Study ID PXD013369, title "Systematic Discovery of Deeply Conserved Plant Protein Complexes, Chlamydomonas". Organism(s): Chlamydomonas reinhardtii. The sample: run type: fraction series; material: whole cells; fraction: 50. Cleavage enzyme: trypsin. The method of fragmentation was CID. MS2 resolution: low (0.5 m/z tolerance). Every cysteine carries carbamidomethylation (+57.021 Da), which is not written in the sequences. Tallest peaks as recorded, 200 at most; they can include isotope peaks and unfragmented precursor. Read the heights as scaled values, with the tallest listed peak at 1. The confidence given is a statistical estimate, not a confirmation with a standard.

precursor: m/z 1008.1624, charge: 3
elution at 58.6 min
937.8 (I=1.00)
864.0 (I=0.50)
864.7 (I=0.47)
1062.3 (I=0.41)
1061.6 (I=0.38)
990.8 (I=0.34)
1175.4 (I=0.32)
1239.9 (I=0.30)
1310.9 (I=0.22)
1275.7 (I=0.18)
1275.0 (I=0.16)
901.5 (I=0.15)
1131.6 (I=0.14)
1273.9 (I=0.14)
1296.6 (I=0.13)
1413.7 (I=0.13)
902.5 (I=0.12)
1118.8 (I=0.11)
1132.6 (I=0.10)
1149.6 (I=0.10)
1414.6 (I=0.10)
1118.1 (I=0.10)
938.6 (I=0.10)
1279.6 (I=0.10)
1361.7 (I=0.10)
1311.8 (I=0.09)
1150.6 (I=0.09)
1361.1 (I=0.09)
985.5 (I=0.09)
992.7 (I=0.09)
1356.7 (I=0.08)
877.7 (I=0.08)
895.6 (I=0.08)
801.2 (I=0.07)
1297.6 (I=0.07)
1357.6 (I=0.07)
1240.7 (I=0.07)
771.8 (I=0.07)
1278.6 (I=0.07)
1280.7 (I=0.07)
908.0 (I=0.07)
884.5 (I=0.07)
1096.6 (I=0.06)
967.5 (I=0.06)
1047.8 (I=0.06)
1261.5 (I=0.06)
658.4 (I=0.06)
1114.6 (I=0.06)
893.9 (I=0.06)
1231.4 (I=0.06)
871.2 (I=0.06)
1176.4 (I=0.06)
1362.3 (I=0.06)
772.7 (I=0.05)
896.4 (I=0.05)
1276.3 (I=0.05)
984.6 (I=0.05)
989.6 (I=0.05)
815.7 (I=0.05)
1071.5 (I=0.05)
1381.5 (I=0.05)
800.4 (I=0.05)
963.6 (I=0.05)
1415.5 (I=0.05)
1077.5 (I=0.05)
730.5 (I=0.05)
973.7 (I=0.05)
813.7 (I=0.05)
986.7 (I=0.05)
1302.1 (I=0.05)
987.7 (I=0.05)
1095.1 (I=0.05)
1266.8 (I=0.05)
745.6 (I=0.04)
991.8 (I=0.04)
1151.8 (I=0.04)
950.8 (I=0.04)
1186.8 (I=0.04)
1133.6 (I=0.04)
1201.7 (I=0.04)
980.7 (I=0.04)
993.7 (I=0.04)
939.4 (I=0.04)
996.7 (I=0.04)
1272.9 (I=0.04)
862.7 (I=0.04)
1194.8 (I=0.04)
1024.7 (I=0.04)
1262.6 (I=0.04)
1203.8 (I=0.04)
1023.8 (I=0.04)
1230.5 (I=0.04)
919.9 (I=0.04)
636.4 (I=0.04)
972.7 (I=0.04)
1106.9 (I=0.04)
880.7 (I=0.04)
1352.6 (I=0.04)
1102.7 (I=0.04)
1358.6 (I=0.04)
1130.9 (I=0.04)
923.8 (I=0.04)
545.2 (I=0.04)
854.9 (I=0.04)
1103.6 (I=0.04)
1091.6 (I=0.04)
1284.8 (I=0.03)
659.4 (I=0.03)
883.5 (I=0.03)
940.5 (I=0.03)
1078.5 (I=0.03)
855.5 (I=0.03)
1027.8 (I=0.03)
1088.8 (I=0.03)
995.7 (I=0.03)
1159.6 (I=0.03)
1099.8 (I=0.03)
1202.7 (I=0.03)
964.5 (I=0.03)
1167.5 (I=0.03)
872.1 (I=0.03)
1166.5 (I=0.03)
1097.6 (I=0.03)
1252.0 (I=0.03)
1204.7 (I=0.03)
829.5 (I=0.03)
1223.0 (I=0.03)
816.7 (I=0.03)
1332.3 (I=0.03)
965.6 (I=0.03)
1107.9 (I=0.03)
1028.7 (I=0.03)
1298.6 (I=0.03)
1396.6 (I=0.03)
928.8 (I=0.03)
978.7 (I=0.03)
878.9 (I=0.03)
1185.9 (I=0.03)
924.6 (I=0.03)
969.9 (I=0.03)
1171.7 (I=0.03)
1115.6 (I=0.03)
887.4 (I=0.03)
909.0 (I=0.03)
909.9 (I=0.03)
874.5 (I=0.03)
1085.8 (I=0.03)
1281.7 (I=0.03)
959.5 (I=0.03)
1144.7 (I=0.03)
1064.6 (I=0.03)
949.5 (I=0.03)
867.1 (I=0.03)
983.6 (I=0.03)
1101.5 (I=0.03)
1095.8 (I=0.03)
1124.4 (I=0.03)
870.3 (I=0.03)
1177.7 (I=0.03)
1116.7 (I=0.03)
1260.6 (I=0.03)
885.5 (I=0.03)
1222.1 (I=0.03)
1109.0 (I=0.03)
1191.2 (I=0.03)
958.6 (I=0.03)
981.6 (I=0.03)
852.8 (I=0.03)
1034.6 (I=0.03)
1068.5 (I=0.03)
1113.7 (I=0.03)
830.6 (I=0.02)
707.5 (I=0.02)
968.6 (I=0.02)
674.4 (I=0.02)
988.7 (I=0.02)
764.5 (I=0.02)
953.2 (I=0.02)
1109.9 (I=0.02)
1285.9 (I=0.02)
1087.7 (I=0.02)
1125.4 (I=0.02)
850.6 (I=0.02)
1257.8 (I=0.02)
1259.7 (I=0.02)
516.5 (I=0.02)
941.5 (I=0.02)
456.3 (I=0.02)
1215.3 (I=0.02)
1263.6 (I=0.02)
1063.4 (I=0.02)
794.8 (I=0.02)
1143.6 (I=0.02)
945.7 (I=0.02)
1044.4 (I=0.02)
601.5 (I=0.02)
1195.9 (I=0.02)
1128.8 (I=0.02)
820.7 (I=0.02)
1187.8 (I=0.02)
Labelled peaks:
| m/z | ion |
|---|---|
| 864.0 | y16++ |
| 937.8 | y17++ +F |
| 1061.6 | y19++ +TF |
| 1118.1 | y20++ +L |
| 1175.4 | y21++ +N |
| 1239.9 | y22++ +E |
| 1275.0 | y23++ +A |
| 1310.9 | y24++ +A |
| 1361.1 | y25++ +T |
| 901.5 | b8 |
| 1149.6 | b10 +TF |
| 1296.6 | b11 +F |
| 985.5 | b9-NH3 |
| 1279.6 | b11-NH3 |
| 986.7 | b9-NH3 isotope |
| 1150.6 | b10 isotope |
| 1280.7 | b11-NH3 isotope |
| 1297.6 | b11 isotope |
Assignment: DWTAAENLTFFPSPEDLGETGLDQLKK - near certain, 99%
PTMs: none | Elemental formula: C136H204N32O46 | Monoisotopic mass: 3021.4607 Da | Precursor error: +1.5 ppm | Share of listed intensity explained: 31% | Cleavages seen: 9 of 26 | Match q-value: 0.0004 | Organism: Chlamydomonas reinhardtii | Observed mass: 3021.465 Da